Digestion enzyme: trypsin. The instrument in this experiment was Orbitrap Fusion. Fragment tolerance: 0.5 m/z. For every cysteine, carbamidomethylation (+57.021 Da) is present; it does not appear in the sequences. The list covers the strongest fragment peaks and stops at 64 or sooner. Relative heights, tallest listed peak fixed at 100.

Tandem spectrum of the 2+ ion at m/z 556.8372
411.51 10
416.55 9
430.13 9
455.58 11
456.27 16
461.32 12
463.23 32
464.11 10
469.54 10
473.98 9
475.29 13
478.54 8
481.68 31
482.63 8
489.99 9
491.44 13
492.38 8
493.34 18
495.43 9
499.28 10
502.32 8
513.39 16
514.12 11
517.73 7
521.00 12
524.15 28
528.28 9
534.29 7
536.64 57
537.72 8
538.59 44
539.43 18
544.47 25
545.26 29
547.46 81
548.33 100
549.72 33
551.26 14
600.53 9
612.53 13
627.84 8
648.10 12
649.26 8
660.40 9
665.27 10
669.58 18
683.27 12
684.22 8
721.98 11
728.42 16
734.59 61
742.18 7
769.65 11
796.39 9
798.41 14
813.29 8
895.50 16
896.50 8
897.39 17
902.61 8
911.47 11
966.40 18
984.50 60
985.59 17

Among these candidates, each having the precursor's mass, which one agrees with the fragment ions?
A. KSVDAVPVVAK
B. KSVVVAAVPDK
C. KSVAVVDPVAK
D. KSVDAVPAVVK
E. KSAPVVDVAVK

Choice A (KSVDAVPVVAK). The counts of b and y ions that match are 13 for A, 7 for B, 7 for C, 11 for D and 6 for E.

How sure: secure
Interpreted peaks: 547.46 = precursor-H2O^2+, 984.50 = y10, 985.59 = y10 iso1, 897.39 = y9, 513.39 = y5, 895.50 = b9, 798.41 = y8, 612.53 = y6, 683.27 = y7, 796.39 = b8, 430.13 = b4, 896.50 = b9 iso1